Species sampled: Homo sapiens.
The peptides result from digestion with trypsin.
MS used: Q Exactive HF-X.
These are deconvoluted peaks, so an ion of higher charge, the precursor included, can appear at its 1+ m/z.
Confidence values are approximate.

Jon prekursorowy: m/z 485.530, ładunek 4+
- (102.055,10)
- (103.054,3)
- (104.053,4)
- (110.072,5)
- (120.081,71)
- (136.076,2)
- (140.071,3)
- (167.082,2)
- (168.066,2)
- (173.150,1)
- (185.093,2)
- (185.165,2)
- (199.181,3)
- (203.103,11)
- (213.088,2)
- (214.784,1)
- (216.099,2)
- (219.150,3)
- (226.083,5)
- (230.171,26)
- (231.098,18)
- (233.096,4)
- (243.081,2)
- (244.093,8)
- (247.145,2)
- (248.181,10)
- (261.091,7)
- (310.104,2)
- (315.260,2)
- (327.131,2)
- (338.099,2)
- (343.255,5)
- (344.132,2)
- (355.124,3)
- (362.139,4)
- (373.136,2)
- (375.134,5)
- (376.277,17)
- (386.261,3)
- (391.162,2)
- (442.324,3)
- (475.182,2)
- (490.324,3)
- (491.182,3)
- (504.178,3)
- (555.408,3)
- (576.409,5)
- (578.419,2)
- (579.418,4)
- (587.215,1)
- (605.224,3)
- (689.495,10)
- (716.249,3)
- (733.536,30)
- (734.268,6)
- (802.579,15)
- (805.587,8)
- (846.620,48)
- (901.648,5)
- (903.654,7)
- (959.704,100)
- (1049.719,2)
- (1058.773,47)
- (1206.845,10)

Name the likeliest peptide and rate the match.
1) TEMENEFVLIK[+229.1629]K[+229.1629] | 99%

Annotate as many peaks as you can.
y1 376.28, y2 733.54, y3 846.62, y4 959.70, y5 1058.77, b2 231.10, b3 362.14, b4 491.18, b5 605.22, b6 734.27, b2-H2O 213.09, b3-H2O 344.13, b5-H2O 587.22, a2 203.10, internal-EN-CO 216.10, internal-FV-CO 219.15, internal-EN-H2O 226.08, internal-EM-CO 233.10, internal-EM-H2O 243.08, internal-EN 244.09, internal-FV 247.15, internal-EM 261.09, internal-ENE-H2O 355.12, internal-ENE 373.14, internal-MEN 375.13, internal-NEF 391.16, internal-EMEN 504.18, immonium E 102.06, immonium M 104.05, immonium F 120.08, tag ion 230.17

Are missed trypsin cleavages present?
Yes; the enzyme missed 1, after K11.

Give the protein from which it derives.
Keratin, type II cytoskeletal 8 (KRT8, P05787), residues 187 to 198.